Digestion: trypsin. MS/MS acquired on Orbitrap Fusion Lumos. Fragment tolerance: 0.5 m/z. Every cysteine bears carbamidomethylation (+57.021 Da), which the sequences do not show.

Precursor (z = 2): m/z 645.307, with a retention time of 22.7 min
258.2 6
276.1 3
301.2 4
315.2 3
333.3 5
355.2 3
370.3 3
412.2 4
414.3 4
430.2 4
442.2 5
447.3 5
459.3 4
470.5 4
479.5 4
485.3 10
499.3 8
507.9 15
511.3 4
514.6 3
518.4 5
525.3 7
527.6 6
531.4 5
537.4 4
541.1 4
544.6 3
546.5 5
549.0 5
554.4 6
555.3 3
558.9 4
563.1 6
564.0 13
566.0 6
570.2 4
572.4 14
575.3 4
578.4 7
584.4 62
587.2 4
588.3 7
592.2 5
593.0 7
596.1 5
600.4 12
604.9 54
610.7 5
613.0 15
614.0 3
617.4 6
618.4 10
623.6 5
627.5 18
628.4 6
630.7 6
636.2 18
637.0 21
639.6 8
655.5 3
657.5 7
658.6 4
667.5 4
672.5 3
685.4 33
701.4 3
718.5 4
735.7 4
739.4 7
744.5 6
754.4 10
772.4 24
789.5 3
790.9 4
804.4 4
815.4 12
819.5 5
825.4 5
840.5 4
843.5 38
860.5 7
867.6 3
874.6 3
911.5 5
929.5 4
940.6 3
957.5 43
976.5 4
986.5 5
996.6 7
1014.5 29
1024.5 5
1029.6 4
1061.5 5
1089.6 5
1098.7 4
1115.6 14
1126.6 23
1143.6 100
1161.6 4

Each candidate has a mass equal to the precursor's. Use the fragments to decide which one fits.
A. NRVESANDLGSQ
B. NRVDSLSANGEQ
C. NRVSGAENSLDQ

NRVDSLSANGEQ, choice B. The b and y ion matches total 7 for A, 18 for B and 6 for C.

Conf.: 0.99
Assignments: [(1143.6, "b11"), (957.5, "b9"), (843.5, "b8"), (685.4, "b6"), (1014.5, "b10"), (772.4, "b7"), (1126.6, "b11-17"), (636.2, "prec-18^2"), (507.9, "b10^2"), (1115.6, "a11"), (572.4, "b5"), (815.4, "a8"), (754.4, "b7-18"), (485.3, "b4"), (996.6, "b10-18"), (554.4, "b5-18"), (825.4, "b8-18"), (518.4, "y5"), (447.3, "y4"), (333.3, "y3"), (718.5, "y7"), (667.5, "b6-18"), (587.2, "y6-18"), (430.2, "y4-17"), (370.3, "b3"), (940.6, "b9-17"), (276.1, "y2"), (701.4, "y7-17")]